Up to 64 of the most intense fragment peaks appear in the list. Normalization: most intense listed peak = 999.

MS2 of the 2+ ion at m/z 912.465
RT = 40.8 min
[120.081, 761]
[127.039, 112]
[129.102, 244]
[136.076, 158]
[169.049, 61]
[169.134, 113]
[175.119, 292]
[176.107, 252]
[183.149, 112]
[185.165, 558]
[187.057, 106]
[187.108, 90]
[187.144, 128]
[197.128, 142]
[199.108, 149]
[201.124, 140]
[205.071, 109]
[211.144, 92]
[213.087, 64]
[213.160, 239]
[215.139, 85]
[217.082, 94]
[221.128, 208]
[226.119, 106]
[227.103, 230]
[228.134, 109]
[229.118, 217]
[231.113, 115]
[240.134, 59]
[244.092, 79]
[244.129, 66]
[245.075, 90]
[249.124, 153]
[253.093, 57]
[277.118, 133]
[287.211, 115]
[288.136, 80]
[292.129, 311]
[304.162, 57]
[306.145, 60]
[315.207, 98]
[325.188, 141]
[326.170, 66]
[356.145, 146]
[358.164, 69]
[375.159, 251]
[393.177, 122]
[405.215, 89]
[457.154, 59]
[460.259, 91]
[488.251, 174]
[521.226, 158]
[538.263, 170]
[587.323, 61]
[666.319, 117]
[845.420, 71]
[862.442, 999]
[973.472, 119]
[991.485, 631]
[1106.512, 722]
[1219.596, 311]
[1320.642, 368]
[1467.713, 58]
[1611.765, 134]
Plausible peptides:
1. LVSGFTIDEPVQYAER (0.99)
PTMs: none
Chemical formula: C82H126N20O27
Calculated monoisotopic mass: 1822.9101 Da
Intensity explained: 79%
Bonds covered: 11 of 15
Cleavage: one end was not made by the enzyme
Residues whose order the peaks leave open: L1-V2, S3-G4, P10-V11, Y13-A14
Peak labels: 120.081 imm(F); 136.076 imm(Y); 169.134 internal PV-CO; 175.119 y1; 185.165 a2; 187.108 internal VS; 187.144 internal TI-CO; 197.128 internal PV; 199.108 internal EP-CO; 201.124 internal ID-CO; 213.160 b2; 215.139 internal TI; 217.082 internal DE-CO; 221.128 internal FT-CO; 226.119 internal VSG-H2O; 227.103 internal EP; 228.134 internal VQ; 229.118 internal ID; 231.113 internal FT-H2O; 244.129 internal VSG; 245.075 internal DE; 249.124 internal FT; 288.136 internal GFT-H2O; 292.129 internal QY; 304.162 y2; 306.145 internal GFT; 325.188 internal PVQ; 326.170 internal EPV; 358.164 internal IDE; 393.177 internal SGFT; 488.251 internal PVQY; 538.263 y4; 587.323 b6-H2O; 666.319 y5; 845.420 y7-NH3; 862.442 y7; 973.472 y8-H2O; 991.485 y8; 1106.512 y9; 1219.596 y10; 1320.642 y11; 1467.713 y12; 1611.765 y14

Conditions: The sample: organism: Alternaria alternata; material: resting conidia. The proteins had been digested by trypsin. Note that the instrument was Q Exactive.